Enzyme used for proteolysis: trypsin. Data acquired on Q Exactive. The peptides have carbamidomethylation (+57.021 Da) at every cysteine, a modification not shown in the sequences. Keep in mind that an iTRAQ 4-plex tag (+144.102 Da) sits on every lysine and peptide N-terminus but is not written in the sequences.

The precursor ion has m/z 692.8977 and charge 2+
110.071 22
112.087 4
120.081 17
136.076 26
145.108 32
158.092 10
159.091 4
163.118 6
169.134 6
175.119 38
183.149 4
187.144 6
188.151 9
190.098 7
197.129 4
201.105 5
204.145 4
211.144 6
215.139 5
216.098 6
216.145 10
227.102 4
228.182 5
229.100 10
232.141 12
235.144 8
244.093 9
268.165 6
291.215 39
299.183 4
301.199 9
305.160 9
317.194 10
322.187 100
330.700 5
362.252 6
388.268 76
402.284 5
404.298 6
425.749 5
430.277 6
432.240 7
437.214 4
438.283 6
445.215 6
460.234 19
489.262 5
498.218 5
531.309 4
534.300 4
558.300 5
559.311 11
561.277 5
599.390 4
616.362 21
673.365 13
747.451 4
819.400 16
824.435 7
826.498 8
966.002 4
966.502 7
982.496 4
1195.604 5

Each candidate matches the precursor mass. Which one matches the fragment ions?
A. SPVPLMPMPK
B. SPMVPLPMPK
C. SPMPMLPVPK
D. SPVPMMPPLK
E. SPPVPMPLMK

(B)

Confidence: secure, 99%
Peak identities:
y1: 291.22
y2: 388.27
y4: 616.36
y6: 826.50
b1: 232.14
b3: 460.23
a1: 204.15
a2: 301.20
a3: 432.24
tag ion: 145.11